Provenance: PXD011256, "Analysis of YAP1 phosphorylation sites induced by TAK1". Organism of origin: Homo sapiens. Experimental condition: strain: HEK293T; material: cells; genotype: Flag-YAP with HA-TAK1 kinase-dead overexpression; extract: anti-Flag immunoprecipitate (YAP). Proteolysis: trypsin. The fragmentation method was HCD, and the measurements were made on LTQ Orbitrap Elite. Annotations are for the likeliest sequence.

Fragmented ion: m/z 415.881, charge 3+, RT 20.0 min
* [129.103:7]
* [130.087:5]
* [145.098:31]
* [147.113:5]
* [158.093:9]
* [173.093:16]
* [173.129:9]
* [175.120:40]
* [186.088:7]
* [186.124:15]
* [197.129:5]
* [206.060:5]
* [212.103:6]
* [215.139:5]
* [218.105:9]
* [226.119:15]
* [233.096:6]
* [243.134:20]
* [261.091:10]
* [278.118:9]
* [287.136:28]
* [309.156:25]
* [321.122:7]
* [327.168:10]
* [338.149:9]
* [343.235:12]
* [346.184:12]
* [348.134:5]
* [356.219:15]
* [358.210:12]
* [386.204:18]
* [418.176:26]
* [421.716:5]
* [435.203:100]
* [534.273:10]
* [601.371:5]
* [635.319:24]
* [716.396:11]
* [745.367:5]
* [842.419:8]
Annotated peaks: 175.120 y1, 338.149 y2, 435.203 y3, 218.105 y3^2, 534.273 y4, 635.319 y5, 173.093 b2, 287.136 b3, 386.204 b4, 158.093 y1-NH3, 321.122 y2-NH3, 418.176 y3-NH3, 309.156 y5-H2O^2, 745.367 y6-H2O, 842.419 y7-H2O, 421.716 y7-H2O^2, 145.098 a2, 358.210 a4, 186.088 internal AN, 197.129 internal VP, 226.119 internal PQ, 233.096 internal PM(+31.99)-CO, 261.091 internal PM(+31.99), 327.168 internal PQT
Possible peptides:
1. TANVPQTVPM(+31.99)R, 0.90
Theoretical neutral mass: 1244.6183 Da
Bond coverage: 8 of 10
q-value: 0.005
Protein match: Transcriptional coactivator YAP1 (YAP1, P46937)
Observed mass: 1244.621 Da
Order not fixed by the main ion series: T1-A2, P5-Q6